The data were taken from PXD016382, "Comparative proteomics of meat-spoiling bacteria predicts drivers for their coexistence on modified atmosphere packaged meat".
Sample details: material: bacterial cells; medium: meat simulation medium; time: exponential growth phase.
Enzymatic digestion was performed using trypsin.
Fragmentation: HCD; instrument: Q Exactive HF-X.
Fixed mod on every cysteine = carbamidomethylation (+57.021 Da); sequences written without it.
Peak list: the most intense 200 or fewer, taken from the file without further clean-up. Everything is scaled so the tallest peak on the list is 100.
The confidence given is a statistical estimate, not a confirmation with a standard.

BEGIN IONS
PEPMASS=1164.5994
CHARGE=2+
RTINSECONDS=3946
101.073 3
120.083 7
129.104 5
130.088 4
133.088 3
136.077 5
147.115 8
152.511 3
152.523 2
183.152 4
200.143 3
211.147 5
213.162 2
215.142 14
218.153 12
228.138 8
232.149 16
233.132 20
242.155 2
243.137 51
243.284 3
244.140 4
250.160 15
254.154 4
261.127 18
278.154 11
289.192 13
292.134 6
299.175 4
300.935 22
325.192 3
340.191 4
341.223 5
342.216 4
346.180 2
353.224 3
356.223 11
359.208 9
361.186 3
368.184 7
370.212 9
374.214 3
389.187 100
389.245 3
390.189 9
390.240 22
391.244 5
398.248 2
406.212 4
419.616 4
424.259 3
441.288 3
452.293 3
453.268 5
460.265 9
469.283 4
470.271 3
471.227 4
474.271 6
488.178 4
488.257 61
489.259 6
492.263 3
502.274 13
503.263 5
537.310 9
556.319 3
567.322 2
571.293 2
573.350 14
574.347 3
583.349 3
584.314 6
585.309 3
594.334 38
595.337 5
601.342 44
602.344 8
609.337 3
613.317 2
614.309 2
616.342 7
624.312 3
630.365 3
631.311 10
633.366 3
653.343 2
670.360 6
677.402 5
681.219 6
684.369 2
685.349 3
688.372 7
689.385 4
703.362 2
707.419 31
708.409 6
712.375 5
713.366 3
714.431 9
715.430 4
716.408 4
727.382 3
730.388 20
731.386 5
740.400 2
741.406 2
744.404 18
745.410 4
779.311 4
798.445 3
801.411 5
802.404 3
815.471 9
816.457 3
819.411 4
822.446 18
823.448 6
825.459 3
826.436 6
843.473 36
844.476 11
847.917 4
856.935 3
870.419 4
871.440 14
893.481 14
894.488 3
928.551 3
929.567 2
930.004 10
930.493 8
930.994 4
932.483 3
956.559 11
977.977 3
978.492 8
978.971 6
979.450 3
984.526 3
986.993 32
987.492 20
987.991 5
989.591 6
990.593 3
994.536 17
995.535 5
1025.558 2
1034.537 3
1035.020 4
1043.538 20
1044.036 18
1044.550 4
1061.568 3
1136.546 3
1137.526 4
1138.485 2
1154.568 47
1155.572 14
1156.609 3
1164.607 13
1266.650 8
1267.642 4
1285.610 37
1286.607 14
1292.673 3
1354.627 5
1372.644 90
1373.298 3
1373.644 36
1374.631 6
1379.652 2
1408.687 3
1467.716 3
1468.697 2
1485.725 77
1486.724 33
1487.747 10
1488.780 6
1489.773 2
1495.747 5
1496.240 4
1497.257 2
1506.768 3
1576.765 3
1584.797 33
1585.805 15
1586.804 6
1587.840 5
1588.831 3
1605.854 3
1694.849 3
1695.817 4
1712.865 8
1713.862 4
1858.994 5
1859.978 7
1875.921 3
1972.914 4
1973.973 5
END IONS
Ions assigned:
| m/z | ion |
|---|---|
| 147.12 | y1 +K |
| 218.15 | y2 +A |
| 289.19 | y3 +A |
| 390.24 | y4 +T |
| 537.31 | y5 +F |
| 594.33 | y6 +G |
| 707.42 | y7 +L |
| 822.45 | y8 +D |
| 893.48 | y9 +A |
| 994.54 | y10 +T |
| 1154.57 | y11 +C |
| 1285.61 | y12 +M |
| 1372.64 | y13 +S |
| 1485.73 | y14 +L |
| 1584.80 | y15 +V |
| 1712.87 | y16 +Q |
| 856.94 | y16++ |
| 1875.92 | y17 +Y |
| 986.99 | y18++ +P |
| 1043.54 | y19++ +L |
| 243.14 | b2 +LE |
| 356.22 | b3 +L |
| 616.34 | b5 +PY |
| 744.40 | b6 +Q |
| 843.47 | b7 +V |
| 956.56 | b8 +L |
| 129.10 | y1-H2O |
| 130.09 | y1-NH3 |
| 200.14 | y2-H2O |
| 1354.63 | y13-H2O |
| 1467.72 | y14-H2O |
| 1468.70 | y14-NH3 |
| 1694.85 | y16-H2O |
| 1034.54 | y19-H2O++ |
| 1035.02 | y19-NH3++ |
| 727.38 | b6-NH3 |
| 825.46 | b7-H2O |
| 215.14 | a2 |
| 716.41 | a6 |
| 1164.61 | precursor++ |
| 183.15 | int(LP-CO) |
| 211.15 | int(LP) |
| 213.16 | int(VL) |
| 228.14 | int(QV) |
| 233.13 | int(PY-CO) |
| 261.13 | int(PY) |
| 292.13 | int(YQ) |
| 340.19 | int(ELP) |
| 341.22 | int(QVL) |
| 374.21 | int(LPY) |
| 389.19 | int(PYQ) |
| 488.26 | int(PYQV) |
| 502.27 | int(LPYQ) |
| 601.34 | int(PYQVL) |
| 688.37 | int(PYQVLS) |
| 101.07 | imm(Q) |
| 120.08 | imm(F) |
| 136.08 | imm(Y) |
| 244.14 | b2 M+1 |
| 390.19 | int(PYQ) M+1 |
| 391.24 | y4 M+1 |
| 489.26 | int(PYQV) M+1 |
| 595.34 | y6 M+1 |
| 602.34 | int(PYQVL) M+1 |
| 745.41 | b6 M+1 |
| 823.45 | y8 M+1 |
| 844.48 | b7 M+1 |
| 894.49 | y9 M+1 |
| 987.49 | y18++ M+1 |
| 987.99 | y18++ M+2 |
| 995.54 | y10 M+1 |
| 1044.04 | y19++ M+1 |
| 1155.57 | y11 M+1 |
| 1286.61 | y12 M+1 |
| 1373.64 | y13 M+1 |
| 1486.72 | y14 M+1 |
| 1585.81 | y15 M+1 |
| 1586.80 | y15 M+2 |
| 1713.86 | y16 M+1 |
Top candidate: LELPYQVLSMCTADLGFTAAK
Assignment confidence: 99%
Formula: C104H166N24O32S2
Precursor mass error: +12.9 ppm
Share of listed intensity explained: 69%
Bonds covered: 19 of 20
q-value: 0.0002
Observed mass: 2327.184 Da